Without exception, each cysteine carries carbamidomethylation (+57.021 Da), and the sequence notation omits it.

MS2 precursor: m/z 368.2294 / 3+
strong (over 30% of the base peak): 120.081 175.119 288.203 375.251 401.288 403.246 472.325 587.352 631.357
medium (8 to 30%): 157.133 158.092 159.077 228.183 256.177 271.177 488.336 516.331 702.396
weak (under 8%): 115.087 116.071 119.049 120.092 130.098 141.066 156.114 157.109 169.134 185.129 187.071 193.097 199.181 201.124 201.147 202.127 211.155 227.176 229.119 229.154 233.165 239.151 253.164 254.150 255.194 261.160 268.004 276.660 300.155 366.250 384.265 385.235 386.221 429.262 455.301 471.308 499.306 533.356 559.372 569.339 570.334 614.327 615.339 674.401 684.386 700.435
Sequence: RVFLDALLR - very high
Calculated mass: 1101.6659 Da; Error: +0.5 ppm; Bonds covered: 7 of 8; Precursor neutral mass: 1101.666 Da; Order taken from the database: R1-V2
Ion assignments: b2-NH3++ = 120.08 | y1-H2O+ = 157.11 | internal-AL-CO = 157.13 | y1-NH3+ = 158.09 | internal-DA-CO = 159.08 | y1+ = 175.12 | internal-AL = 185.13 | internal-DA = 187.07 | internal-LL-CO = 199.18 | internal-LD-CO = 201.12 | y3++ = 201.15 | b3++ = 202.13 | internal-LL = 227.18 | a2+ = 228.18 | internal-LD = 229.12 | internal-FL-CO = 233.17 | b2-NH3+ = 239.15 | b2+ = 256.18 | internal-FL = 261.16 | y2-NH3+ = 271.18 | y2+ = 288.20 | internal-LDA = 300.16 | a3+ = 375.25 | y3-NH3+ = 384.27 | b3-H2O+ = 385.24 | b3-NH3+ = 386.22 | y3+ = 401.29 | b3+ = 403.25 | y4-NH3+ = 455.30 | y4+ = 472.33 | a4+ = 488.34 | b4-NH3+ = 499.31 | b4+ = 516.33 | y5-H2O+ = 569.34 | y5+ = 587.35 | b5-NH3+ = 614.33 | b5+ = 631.36 | a6+ = 674.40 | b6-H2O+ = 684.39 | y6+ = 700.44 | b6+ = 702.40

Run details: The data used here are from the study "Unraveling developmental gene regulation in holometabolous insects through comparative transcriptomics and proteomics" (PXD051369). The sample was obtained from Bombyx mori. Protease used: trypsin. The instrument was Orbitrap Exploris 480, and the fragmentation method was HCD.